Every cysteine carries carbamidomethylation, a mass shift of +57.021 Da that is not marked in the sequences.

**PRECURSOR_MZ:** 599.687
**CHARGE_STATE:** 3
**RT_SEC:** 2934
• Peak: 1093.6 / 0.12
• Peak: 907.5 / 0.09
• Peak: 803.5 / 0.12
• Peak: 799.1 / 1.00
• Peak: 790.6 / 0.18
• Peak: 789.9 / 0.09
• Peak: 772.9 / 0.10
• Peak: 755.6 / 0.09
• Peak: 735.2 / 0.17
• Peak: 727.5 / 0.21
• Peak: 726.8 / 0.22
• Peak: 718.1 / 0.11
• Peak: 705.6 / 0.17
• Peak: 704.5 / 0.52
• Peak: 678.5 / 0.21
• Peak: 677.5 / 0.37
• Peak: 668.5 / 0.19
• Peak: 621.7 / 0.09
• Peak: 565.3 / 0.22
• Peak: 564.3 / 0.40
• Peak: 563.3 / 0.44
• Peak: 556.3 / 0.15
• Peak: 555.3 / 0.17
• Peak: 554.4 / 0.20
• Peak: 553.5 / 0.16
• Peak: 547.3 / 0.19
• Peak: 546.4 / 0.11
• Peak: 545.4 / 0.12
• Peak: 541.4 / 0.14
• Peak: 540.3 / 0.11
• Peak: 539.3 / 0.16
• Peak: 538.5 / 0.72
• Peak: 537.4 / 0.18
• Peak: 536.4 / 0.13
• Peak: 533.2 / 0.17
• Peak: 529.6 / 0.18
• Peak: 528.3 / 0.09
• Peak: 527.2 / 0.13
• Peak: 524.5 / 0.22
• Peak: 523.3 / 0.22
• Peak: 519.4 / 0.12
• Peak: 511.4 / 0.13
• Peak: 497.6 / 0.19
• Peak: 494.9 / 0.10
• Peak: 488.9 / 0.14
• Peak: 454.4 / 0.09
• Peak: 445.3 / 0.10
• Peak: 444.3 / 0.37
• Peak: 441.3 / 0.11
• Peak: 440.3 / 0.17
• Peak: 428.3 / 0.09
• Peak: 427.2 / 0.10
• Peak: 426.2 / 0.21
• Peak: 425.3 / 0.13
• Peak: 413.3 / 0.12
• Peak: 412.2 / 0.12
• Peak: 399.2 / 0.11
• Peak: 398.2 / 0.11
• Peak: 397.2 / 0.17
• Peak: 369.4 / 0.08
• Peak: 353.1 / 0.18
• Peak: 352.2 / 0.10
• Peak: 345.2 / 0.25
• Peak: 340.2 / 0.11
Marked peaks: y3 at 345.2, y4 at 444.3, y6 at 704.5, y7 at 803.5, y10++ at 553.5, y13++ at 735.2, y14++ at 799.1, b8 at 907.5, b8++ at 454.4, b10 at 1093.6, b10++ at 547.3, b12++ at 677.5, b14++ at 755.6, b4-NH3 at 425.3, b5-H2O at 537.4, b10-H2O++ or b5-NH3 at 538.5, y4 M+1 at 445.3, y6 M+1 at 705.6
Hits:
1. SLQILHSQSVLFVGLR (prob. 0.99)
Modifications: none
Chemical formula: C82H137N23O22
Matched intensity: 40%
Bonds covered: 9 of 15
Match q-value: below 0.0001
Protein: Semaphorin-5A (SEMA5A, Q13591)
Residues: 461-476
Protein's organism: Homo sapiens
Neutral mass: 1796.039 Da
Residues whose order the peaks leave open: S1-L2, I4-H6, S7-Q8, L11-F12, L15-R16

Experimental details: The sample was prepared from Homo sapiens. Conditions of this sample: strain: endometrial stromal cells from menstrual blood; material: conditioned medium (secretome); treatment: sublethal H2O2 oxidative stress (senescent); time: 7 days after oxidative stress; medium: serum-free DMEM/F12, 16 h conditioning. Digested with trypsin. Which instrument? LTQ Orbitrap Velos. The fragment scans are low resolution (about ±0.5 m/z).